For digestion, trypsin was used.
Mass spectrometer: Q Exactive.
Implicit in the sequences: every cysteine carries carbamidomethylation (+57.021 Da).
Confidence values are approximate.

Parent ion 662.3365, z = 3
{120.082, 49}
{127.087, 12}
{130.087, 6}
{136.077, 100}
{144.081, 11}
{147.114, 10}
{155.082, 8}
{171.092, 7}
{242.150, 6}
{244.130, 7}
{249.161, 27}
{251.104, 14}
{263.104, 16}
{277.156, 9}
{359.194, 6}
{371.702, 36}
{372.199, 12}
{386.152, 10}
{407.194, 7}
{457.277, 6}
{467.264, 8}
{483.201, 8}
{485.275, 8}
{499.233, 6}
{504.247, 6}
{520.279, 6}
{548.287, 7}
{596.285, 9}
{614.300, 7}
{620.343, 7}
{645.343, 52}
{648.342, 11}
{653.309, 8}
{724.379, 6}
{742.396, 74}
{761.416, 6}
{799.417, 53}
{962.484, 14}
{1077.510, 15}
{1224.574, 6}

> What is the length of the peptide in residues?
Number of residues: 19.

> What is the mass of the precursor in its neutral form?
Result 1983.988 Da; calc: (m/z − 1.00728) × 3.

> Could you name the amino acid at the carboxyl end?
Lysine (K).

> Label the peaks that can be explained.
120.082 [imm(F)], 127.087 [int(GP-28)], 130.087 [y1-17], 136.077 [imm(Y)], 147.114 [y1], 155.082 [int(GP)], 242.150 [int(AGL)], 244.130 [int(SGV)], 249.161 [a2], 251.104 [int(YS)], 263.104 [int(FD)], 277.156 [b2], 371.702 [y7^2+], 386.152 [int(PGCA)], 407.194 [int(YSGV)], 483.201 [int(PPGCA)], 499.233 [int(PGCAI)], 520.279 [b5], 548.287 [y5], 620.343 [a7], 645.343 [y6], 648.342 [b7], 742.396 [y7], 799.417 [y8], 962.484 [y9], 1077.510 [y10], 1224.574 [y11]

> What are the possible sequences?
#1 IYSGVAGLFDYGPPGCAIK	confident, 99%

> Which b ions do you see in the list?
b2, b5 and b7.

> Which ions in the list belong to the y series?
y1, y5, y6, y7, y8, y9, y10 and y11.

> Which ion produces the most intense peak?
m/z 136.077 represents imm(Y), namely the immonium ion of tyrosine.